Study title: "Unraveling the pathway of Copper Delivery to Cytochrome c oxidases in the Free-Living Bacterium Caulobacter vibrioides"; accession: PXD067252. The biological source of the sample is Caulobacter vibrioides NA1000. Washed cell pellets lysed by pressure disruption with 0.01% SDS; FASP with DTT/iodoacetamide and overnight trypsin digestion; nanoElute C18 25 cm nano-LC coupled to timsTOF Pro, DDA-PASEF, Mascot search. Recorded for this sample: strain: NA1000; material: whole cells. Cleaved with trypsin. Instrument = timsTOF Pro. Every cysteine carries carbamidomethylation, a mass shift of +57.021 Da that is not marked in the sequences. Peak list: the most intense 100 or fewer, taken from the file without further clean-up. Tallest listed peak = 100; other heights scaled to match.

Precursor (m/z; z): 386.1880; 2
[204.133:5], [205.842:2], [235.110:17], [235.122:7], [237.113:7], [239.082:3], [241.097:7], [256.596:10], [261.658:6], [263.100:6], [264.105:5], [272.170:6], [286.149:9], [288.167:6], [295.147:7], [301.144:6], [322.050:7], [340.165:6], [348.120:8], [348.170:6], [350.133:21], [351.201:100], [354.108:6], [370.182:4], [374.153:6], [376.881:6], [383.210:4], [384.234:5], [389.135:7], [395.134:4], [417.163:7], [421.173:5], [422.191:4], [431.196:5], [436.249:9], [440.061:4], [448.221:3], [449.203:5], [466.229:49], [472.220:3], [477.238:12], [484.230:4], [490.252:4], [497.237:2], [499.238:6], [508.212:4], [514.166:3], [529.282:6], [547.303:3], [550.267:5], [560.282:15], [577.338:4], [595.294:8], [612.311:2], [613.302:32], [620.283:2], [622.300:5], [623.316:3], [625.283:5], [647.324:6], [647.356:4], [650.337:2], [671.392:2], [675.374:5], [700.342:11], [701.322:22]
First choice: ASFDFGK
Reliability: almost certain, 99%
Molecular formula: C36H50N8O11
Error: +2.0 ppm
Intensity explained: 42%
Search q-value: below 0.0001
Taxon: Caulobacter vibrioides
Neutral mass: 770.361 Da
Order taken from the database: G6-K7
Ions assigned:
y2+	204.13
int SFD	350.13
y3+	351.20
b4+	421.17
y4-H2O+	448.22
y4-NH3+	449.20
y4+	466.23
y5-H2O+	595.29
y5+	613.30
y6+	700.34